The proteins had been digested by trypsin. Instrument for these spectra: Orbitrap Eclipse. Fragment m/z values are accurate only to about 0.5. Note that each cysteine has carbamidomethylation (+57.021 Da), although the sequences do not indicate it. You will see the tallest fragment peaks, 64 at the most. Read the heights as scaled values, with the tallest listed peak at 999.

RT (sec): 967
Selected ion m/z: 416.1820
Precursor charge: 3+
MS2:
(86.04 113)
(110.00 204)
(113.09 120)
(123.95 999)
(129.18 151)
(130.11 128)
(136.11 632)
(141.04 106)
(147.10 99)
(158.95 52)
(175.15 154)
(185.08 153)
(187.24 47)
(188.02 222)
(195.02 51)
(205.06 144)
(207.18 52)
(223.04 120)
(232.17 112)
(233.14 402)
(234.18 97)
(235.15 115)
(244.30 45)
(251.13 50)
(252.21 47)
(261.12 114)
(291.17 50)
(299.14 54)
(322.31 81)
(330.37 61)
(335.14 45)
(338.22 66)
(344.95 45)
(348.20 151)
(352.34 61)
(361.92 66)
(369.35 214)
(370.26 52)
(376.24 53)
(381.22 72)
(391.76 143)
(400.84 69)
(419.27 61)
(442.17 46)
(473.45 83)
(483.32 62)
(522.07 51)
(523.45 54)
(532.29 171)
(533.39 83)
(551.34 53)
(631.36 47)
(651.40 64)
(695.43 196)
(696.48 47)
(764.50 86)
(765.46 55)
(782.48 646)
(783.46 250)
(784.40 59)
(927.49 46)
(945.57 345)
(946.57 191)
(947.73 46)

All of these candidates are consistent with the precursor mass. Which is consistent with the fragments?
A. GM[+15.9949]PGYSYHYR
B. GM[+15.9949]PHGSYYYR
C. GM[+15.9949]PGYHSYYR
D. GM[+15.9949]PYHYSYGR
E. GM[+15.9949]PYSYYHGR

Pick E, GM[+15.9949]PYSYYHGR. Match counts for b and y ions: 6 for A, 8 for B, 8 for C, 9 for D and 13 for E.

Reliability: 99%
Marked peaks: 782.48 y6; 136.11 Imm-Y; 945.57 y7; 783.46 y6 13C; 369.35 y3; 110.00 Imm-H; 695.43 y5; 946.57 y7 13C; 532.29 y4; 175.15 y1; 348.20 y5 2+; 205.06 b2; 391.76 y6 2+; 232.17 y2; 473.45 y7 2+; 370.26 y3 13C; 522.07 y8 2+; 696.48 y5 13C; 927.49 y7-H2O